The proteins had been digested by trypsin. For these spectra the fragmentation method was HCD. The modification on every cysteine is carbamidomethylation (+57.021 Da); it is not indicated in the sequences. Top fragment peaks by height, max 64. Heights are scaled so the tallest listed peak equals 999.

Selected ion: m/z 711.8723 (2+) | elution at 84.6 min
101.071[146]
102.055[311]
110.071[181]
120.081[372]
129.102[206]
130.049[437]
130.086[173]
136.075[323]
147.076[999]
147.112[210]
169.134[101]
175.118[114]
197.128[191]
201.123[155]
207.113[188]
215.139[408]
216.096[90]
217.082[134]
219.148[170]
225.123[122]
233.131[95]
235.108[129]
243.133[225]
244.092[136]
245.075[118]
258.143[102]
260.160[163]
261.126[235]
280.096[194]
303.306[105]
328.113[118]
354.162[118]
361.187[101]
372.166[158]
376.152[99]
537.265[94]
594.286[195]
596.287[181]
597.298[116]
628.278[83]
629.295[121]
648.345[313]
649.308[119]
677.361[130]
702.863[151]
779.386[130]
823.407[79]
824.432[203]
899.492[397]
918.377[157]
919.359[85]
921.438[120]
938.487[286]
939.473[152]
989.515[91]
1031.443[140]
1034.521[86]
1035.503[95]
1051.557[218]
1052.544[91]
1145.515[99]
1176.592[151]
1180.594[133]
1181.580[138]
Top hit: ELELNFSRPW(kyn)K
Estimated probability: 0.85
Mass error: -0.2 ppm; Backbone bonds with an ion: 7 of 10; Precursor neutral mass: 1421.730 Da
Assigned peaks:
101.071[146] ?
102.055[311] a1
110.071[181] ?
120.081[372] immonium F
129.102[206] y1-H2O
130.049[437] ?
130.086[173] y1-NH3
136.075[323] ?
147.076[999] ?
147.112[210] y1
169.134[101] ?
175.118[114] ?
197.128[191] ?
201.123[155] ?
207.113[188] ?
215.139[408] a2
216.096[90] ?
217.082[134] ?
219.148[170] ?
225.123[122] b2-H2O
233.131[95] ?
235.108[129] ?
243.133[225] b2
244.092[136] ?
245.075[118] ?
258.143[102] ?
260.160[163] ?
261.126[235] ?
280.096[194] ?
303.306[105] ?
328.113[118] ?
354.162[118] b3-H2O
361.187[101] ?
372.166[158] ?
376.152[99] ?
537.265[94] ?
594.286[195] ?
596.287[181] ?
597.298[116] ?
628.278[83] ?
629.295[121] ?
648.345[313] ?
649.308[119] ?
677.361[130] y5
702.863[151] parent-H2O(2+)
779.386[130] ?
823.407[79] ?
824.432[203] y6
899.492[397] ?
918.377[157] ?
919.359[85] ?
921.438[120] y7-NH3
938.487[286] y7
939.473[152] ?
989.515[91] b8
1031.443[140] ?
1034.521[86] y8-NH3
1035.503[95] ?
1051.557[218] y8
1052.544[91] ?
1145.515[99] ?
1176.592[151] ?
1180.594[133] y9
1181.580[138] ?